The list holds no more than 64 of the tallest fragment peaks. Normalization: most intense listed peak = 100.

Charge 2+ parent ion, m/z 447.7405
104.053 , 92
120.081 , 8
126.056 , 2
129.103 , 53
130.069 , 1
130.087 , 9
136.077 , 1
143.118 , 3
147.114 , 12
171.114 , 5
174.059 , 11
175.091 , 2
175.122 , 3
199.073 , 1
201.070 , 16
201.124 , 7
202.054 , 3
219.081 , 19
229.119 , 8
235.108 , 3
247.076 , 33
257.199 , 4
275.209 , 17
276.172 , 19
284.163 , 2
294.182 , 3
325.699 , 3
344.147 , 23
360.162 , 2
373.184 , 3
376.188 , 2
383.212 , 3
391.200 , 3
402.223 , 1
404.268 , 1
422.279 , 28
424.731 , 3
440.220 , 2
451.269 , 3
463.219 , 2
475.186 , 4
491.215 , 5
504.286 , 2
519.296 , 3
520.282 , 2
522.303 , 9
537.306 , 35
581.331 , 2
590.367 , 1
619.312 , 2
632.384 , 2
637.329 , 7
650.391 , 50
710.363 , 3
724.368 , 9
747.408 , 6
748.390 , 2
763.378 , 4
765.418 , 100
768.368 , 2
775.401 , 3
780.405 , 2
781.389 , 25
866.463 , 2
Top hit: LGSDAYLR (90%)
Mods: none; Mass error: +6.4 ppm; Cleavages seen: 6 of 7; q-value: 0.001; Source protein: N-acetylmuramoyl-L-alanine amidase (C3Y92_01470, A0A4P6HXJ6); Order not shown by the fragments: Y6-L7
Ions assigned: immonium Y at 136.077, a2 at 143.118, b2 at 171.114, y1 at 175.122, y7^2+ at 391.200, y3 at 451.269, y4 at 522.303, y5-H2O at 619.312, y5 at 637.329, y6 at 724.368, y7-H2O at 763.378, y7 at 781.389
Likely also present: MDIDFKK, 2+, precursor 448.73. Ions: y1 at 147.114, b2 at 247.076, y2 at 275.209, b3 at 360.162, y3 at 422.279, b4 at 475.186, y4 at 537.306, y5 at 650.391, y6 at 765.418

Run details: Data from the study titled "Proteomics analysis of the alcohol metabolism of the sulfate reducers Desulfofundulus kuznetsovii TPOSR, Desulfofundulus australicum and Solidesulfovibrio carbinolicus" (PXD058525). Recorded for this sample: material: cells; genotype: wild type; treatment: electron donor: methanol; dose: 20 mM; medium: sulfate basal medium with cobalt and vitamin B12; time: mid-exponential phase. Digest: trypsin. The measurements used Orbitrap Exploris 480 as the mass spectrometer and HCD for fragmentation.